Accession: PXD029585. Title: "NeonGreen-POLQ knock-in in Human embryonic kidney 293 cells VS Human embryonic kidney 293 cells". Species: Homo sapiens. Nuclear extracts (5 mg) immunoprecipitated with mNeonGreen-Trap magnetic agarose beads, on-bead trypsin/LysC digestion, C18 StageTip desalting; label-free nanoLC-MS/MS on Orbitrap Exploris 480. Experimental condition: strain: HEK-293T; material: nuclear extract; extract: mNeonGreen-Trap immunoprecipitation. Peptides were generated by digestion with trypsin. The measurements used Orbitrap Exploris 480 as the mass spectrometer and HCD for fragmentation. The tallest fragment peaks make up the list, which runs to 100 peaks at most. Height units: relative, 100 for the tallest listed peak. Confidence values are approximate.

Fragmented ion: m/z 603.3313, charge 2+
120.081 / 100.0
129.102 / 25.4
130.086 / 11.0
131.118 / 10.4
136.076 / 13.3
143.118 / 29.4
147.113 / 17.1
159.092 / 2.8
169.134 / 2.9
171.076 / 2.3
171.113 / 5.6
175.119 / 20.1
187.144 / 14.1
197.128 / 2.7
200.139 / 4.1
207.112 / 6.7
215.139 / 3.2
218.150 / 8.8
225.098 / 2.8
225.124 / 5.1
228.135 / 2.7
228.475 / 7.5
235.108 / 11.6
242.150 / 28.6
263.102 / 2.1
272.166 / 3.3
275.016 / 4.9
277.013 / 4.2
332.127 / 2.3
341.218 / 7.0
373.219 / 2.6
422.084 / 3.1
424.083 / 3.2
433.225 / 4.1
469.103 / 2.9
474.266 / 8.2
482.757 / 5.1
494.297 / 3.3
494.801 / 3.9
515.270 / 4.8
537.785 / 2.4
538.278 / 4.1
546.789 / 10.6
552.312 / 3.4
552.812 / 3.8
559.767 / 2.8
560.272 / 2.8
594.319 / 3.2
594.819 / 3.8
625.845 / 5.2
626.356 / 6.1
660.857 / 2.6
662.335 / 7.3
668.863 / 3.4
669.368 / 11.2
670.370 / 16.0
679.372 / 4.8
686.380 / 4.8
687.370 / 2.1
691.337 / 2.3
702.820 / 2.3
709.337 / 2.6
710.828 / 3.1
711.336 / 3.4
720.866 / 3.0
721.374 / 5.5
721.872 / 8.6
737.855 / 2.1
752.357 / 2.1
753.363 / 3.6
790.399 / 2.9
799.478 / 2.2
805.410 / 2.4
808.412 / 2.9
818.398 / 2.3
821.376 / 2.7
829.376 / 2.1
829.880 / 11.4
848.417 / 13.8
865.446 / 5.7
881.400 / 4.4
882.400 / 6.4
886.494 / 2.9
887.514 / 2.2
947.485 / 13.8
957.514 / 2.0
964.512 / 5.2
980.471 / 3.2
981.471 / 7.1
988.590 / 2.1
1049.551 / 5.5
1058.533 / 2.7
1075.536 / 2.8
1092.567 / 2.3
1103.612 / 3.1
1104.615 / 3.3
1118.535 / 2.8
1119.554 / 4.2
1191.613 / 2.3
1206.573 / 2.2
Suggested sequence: IQVWFSNRR - very high
Mass error: +1.3 ppm
Bond coverage: 4 of 8
Protein: Paired box protein Pax-6 (PAX6, P26367)
Residues: 254-262
Organism: Homo sapiens
Order taken from the database: W4-R8
Fragment ions: 175.119 is y1 +R | 865.446 is y6 | 433.225 is y6++ | 964.512 is y7 +V | 482.757 is y7++ | 1092.567 is y8 +Q | 546.789 is y8++ | 242.150 is b2 +IQ | 341.218 is b3 +V | 515.270 is y4-NH3 | 662.335 is y5-NH3 | 848.417 is y6-NH3 | 947.485 is y7-NH3 | 1075.536 is y8-NH3 | 537.785 is y8-H2O++ | 538.278 is y8-NH3++ | 225.124 is b2-NH3 | 594.819 is precursor-NH3++ | 120.081 is immonium F | 159.092 is immonium W